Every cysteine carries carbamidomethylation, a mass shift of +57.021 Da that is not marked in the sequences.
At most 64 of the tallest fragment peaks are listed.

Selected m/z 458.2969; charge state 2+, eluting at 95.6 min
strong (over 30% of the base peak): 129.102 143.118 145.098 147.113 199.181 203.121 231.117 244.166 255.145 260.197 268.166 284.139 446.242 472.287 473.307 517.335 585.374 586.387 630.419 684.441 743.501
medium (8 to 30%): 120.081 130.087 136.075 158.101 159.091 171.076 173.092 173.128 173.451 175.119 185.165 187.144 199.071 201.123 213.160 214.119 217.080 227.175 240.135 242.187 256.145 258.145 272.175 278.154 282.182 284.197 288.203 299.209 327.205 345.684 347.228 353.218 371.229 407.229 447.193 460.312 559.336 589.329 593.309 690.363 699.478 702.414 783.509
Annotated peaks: 147.11: y1 | 260.20: y2 | 347.23: y3 | 460.31: y4 | 517.34: y5 | 630.42: y6 | 743.50: y7 | 173.09: b2 | 129.10: y1-H2O | 130.09: y1-NH3 | 242.19: y2-H2O | 268.17: b3-H2O | 145.10: a2 | 240.14: internal GLS-H2O | 258.15: internal GLS | 284.20: internal LIG | 371.23: internal IGLS
Proposed peptide: ATLIGLSIK
Conf.: confident
PTMs: none; Error: -0.9 ppm; Bond coverage: 7 of 8; Taxon: Homo sapiens; Peptide ends: one end was not made by the enzyme; Order taken from the database: A1-T2

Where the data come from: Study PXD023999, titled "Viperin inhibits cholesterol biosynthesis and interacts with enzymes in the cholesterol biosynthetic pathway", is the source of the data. Material from Homo sapiens was analysed. Sample conditions: strain: HEK293T; material: cells; genotype: 3x-FLAG-viperin overexpression; treatment: anti-FLAG pull-down; extract: anti-FLAG immunoprecipitation. The proteins underwent trypsin digestion. For these measurements the instrument was Orbitrap Fusion and fragmentation was done by HCD.